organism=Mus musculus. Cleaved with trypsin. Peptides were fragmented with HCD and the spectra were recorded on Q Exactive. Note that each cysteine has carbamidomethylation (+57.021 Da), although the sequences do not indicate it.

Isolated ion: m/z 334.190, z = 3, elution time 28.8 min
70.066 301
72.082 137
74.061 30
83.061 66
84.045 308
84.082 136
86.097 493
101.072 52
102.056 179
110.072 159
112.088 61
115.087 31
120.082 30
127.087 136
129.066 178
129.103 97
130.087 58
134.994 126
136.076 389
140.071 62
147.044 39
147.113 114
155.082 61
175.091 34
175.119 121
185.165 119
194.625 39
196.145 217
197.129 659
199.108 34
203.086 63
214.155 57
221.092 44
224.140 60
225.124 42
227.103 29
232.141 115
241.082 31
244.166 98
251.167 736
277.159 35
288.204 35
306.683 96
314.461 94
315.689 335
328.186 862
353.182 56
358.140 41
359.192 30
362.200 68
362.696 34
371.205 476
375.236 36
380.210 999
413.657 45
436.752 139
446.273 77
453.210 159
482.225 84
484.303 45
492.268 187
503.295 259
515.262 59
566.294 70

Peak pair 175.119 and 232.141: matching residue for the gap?
Gap 57.022: glycine (G), residue mass 57.021.

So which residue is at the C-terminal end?
Arginine, symbol R.

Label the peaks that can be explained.
175.119 y1 +R | 232.141 y2 +G | 194.625 y3++ +R | 251.167 y4++ +L | 315.689 y5++ +E | 380.210 y6++ +E | 436.752 y7++ +I | 484.303 y4-NH3 | 306.683 y5-H2O++ | 371.205 y6-H2O++ | 224.140 b2-H2O | 225.124 b2-NH3 | 353.182 b3-H2O | 482.225 b4-H2O | 101.072 a1 | 214.155 a2 | 328.186 precursor-H2O+++ | 84.045 immonium E-H2O | 86.097 immonium L/I | 102.056 immonium E | 112.088 immonium R-NH3

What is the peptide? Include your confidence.
QIEELRGR (high)

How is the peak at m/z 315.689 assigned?
mz=315.689; ion=y5++; description=the last 5 residues (ELRGR), charge 2+